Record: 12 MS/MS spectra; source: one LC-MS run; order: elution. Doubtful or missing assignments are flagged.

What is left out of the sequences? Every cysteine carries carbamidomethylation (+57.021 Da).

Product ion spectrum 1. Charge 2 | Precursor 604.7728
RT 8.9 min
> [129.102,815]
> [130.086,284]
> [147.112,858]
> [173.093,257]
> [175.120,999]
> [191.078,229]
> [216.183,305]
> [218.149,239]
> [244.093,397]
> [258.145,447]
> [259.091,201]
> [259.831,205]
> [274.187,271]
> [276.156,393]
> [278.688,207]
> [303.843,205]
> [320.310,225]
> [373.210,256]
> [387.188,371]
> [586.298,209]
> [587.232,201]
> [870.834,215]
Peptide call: no confident match

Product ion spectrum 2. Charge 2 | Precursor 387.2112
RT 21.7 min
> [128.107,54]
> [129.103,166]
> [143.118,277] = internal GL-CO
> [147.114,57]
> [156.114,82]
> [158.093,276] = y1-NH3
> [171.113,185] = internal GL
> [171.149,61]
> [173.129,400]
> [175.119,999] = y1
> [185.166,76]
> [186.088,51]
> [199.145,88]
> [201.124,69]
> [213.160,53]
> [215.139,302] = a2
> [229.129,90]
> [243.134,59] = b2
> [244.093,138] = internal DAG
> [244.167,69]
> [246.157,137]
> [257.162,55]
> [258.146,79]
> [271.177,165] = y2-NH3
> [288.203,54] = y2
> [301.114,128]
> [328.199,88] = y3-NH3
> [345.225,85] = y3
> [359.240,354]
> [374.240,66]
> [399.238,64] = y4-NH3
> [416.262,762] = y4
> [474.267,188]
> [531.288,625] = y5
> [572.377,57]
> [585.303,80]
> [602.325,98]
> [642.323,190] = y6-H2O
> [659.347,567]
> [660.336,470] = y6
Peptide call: IEDAGLR
Probability: 98%
Not ruled out: -
Share of listed intensity explained: 60%

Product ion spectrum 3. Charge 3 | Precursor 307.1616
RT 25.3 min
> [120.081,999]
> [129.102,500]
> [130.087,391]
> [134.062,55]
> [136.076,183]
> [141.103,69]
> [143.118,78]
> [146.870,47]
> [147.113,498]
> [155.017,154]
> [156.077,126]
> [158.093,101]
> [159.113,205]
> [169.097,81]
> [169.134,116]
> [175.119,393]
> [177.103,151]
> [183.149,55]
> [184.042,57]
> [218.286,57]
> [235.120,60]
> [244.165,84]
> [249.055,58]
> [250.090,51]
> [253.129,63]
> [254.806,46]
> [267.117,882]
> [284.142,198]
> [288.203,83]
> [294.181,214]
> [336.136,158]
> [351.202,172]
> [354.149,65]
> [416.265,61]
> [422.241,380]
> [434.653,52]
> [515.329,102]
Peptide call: unassigned

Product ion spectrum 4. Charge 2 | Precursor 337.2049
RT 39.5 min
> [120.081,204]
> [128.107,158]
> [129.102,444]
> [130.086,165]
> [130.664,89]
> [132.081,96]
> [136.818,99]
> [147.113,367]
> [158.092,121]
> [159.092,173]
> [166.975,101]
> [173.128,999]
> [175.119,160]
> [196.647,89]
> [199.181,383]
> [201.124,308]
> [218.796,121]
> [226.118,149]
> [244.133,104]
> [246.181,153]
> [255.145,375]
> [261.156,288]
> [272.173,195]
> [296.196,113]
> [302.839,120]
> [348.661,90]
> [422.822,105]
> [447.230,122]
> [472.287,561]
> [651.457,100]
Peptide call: unidentified

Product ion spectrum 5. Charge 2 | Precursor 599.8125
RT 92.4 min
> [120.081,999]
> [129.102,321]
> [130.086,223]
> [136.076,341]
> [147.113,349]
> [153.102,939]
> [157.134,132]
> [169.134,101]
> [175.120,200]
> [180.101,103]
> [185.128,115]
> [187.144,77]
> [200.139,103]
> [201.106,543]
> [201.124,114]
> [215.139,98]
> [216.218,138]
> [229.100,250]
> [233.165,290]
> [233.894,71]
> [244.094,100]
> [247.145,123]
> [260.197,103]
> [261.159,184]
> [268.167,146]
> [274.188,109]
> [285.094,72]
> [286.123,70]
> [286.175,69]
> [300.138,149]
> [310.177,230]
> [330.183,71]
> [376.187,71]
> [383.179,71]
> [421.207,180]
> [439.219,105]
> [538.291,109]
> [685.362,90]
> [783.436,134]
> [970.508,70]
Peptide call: no confident match

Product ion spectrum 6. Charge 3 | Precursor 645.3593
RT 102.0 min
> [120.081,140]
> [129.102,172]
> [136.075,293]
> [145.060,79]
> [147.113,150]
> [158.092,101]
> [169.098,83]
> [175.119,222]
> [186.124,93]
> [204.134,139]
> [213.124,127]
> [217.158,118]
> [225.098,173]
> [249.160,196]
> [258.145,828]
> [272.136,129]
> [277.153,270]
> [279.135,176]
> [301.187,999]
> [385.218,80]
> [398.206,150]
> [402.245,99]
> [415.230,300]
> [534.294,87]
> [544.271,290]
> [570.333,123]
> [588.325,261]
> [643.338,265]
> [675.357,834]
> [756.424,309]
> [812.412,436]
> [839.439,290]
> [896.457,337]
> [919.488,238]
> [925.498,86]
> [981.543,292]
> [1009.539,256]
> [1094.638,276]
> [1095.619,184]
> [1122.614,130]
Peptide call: none found
Several fragments fit a peptide of similar m/z: SGLLYLVENPGK (2+), giving b2 (145.060) | y1 (147.113) | y2 (204.134) | b3 (258.145) | y3 (301.187) | y4 (415.230) | b5 (534.294) | y5 (544.271) | y6 (643.338) | y7 (756.424) | y8 (919.488)

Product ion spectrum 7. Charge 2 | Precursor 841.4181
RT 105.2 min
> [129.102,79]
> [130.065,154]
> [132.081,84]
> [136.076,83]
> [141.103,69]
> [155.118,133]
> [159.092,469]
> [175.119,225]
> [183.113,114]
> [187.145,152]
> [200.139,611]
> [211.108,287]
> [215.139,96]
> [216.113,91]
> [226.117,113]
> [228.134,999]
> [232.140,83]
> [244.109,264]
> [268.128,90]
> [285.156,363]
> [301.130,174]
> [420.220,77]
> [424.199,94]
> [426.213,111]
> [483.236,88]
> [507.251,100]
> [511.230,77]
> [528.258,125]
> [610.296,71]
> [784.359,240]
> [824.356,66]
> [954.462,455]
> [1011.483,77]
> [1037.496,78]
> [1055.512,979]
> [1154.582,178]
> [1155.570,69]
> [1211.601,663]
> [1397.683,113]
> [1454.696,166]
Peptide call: no reliable match

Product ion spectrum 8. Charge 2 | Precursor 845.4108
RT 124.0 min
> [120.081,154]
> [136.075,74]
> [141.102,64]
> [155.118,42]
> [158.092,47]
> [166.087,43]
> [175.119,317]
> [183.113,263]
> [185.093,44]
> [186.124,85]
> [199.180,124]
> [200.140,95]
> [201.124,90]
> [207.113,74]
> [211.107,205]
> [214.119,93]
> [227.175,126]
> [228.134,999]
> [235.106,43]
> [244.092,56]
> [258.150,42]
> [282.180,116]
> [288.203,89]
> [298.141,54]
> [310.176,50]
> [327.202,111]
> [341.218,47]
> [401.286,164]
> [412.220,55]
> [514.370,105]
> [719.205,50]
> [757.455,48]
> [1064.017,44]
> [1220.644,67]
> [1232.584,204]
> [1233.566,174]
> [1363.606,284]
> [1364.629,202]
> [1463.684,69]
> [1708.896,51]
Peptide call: no confident match

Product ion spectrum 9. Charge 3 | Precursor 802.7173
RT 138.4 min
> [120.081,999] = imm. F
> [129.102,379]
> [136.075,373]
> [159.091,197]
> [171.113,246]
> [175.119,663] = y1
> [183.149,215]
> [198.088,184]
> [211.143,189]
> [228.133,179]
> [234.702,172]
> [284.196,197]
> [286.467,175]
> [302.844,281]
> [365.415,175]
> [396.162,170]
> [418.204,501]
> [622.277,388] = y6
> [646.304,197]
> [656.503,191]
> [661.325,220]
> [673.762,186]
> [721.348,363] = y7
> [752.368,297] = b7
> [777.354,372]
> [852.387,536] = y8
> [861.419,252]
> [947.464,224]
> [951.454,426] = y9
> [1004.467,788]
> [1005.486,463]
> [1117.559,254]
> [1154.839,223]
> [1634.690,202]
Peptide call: QNQNPAVSPDGSFLVMVSSESGR
Probability: 90%
Not ruled out: -
Share of listed intensity explained: 34%
Probably mixed in: LPPHSLEAEQSVLGGLMIDNER (3+), giving b2 (211.143) | y3 (418.204) | y6 (777.354) | y8 (947.464) | y10 (1117.559)

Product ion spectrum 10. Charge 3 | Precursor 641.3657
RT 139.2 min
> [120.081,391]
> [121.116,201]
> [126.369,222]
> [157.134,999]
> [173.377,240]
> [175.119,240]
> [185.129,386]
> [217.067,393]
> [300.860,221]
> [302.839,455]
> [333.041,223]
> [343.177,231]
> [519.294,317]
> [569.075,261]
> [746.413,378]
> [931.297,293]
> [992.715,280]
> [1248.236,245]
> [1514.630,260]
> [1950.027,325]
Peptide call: no confident match

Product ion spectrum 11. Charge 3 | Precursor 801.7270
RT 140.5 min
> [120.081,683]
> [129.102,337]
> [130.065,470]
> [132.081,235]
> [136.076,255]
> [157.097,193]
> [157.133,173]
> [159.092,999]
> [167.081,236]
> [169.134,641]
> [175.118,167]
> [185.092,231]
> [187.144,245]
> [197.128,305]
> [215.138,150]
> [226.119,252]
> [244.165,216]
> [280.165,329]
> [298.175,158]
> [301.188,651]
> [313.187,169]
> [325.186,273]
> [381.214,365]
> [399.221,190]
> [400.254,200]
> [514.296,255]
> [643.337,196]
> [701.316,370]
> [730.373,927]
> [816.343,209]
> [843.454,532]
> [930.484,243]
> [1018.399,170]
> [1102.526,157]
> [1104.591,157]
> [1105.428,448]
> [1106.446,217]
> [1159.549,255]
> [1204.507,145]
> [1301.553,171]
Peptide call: not identified

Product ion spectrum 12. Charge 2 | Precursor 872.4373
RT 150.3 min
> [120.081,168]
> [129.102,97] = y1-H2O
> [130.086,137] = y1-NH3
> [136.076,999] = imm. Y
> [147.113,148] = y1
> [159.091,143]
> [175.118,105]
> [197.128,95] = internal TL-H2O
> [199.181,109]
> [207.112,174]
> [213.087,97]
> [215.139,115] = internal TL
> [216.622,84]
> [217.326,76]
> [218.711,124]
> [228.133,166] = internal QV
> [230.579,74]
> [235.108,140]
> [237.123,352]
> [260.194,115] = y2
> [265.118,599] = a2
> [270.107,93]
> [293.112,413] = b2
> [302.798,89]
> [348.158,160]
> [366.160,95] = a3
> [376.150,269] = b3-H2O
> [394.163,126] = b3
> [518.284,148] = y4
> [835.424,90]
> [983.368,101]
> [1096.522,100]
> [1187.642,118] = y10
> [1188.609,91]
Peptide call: YETYTLEQVVEEIK
Probability: 90%
Not ruled out: -
Share of listed intensity explained: 61%

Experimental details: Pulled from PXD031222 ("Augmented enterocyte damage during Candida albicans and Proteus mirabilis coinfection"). The study covers Candida albicans and Proteus mirabilis HI4320. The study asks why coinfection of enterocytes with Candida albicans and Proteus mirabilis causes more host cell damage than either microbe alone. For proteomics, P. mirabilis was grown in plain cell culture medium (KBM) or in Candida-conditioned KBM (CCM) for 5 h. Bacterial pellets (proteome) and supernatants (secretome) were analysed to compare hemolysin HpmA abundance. Proteins were cut into peptides with trypsin. MS/MS acquired on Q Exactive HF.